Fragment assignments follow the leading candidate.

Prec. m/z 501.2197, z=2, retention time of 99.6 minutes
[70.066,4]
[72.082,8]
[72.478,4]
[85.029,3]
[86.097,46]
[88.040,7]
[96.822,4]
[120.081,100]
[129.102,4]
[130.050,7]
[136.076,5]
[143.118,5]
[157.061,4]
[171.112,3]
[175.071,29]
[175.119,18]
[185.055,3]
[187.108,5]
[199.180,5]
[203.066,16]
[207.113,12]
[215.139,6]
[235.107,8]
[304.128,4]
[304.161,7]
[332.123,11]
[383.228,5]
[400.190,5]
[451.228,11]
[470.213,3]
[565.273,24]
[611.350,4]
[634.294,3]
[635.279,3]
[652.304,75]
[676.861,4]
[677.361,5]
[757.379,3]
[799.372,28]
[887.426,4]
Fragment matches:
| m/z | ion |
|---|---|
| 88.040 | a1 |
| 120.081 | F immonium |
| 175.071 | a2 |
| 175.119 | y1 |
| 185.055 | b2-H2O |
| 203.066 | b2 |
| 207.113 | int. SF-CO |
| 235.107 | int. SF |
| 304.161 | y2 |
| 332.123 | b3-H2O |
| 400.190 | y6²⁺ |
| 451.228 | y3 |
| 565.273 | y4 |
| 634.294 | y5-H2O |
| 635.279 | y5-NH3 |
| 652.304 | y5 |
| 799.372 | y6 |
Possible identities: {"DSFSNFER": "high, 99%"}
Modified residues: none
Elemental formula: C43H60N12O16
Monoisotopic mass: 1000.4250 Da
Precursor mass error: -0.2 ppm
Matched intensity: 71%
Cleavages seen: 6 of 7
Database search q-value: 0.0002
Stretches of unproven order: D1-S2

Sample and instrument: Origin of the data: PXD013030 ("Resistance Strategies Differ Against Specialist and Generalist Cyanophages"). Sample conditions: organism: Synechococcus; treatment: uninfected. Protein cleavage by trypsin. The peptide ions were fragmented by HCD; the mass spectrometer was Q Exactive.